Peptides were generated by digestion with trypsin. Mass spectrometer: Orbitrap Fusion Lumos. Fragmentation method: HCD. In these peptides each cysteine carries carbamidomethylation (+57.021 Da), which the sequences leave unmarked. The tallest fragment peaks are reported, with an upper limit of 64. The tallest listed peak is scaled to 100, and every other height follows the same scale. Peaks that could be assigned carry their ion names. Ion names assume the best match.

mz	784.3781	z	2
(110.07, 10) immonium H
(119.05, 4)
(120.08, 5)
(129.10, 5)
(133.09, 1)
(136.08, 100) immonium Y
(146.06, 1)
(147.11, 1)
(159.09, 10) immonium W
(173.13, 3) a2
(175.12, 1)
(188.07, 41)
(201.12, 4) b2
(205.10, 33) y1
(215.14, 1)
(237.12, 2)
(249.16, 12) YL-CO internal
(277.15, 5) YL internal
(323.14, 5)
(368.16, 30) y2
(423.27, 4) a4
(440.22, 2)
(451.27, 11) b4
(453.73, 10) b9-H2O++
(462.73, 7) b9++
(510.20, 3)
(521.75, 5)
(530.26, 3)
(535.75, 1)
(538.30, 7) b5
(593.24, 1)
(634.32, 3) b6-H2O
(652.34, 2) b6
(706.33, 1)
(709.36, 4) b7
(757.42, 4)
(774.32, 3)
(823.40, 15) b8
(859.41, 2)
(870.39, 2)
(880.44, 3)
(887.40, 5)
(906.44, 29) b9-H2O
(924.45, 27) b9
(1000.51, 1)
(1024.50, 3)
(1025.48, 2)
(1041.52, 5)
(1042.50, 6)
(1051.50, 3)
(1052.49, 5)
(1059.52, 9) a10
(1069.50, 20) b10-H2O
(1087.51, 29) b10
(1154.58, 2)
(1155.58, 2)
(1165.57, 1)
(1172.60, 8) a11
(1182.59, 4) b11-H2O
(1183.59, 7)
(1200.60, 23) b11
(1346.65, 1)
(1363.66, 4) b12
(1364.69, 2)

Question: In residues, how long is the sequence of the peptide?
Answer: Number of residues: 13.

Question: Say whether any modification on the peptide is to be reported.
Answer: No modification to report.

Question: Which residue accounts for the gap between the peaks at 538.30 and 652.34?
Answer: The interval measures 114.04 and matches asparagine (N), residue mass 114.04.

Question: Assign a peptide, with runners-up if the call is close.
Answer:
* SLLHSNGNTYLYW (confidence 99%)

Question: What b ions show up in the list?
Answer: b2, b4, b5, b6, b7, b8, b9, b10, b11 and b12.

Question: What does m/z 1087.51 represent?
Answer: Ion: b10. m/z: 1087.51. Corresponds to the first 10 residues (SLLHSNGNTY), charge 1+.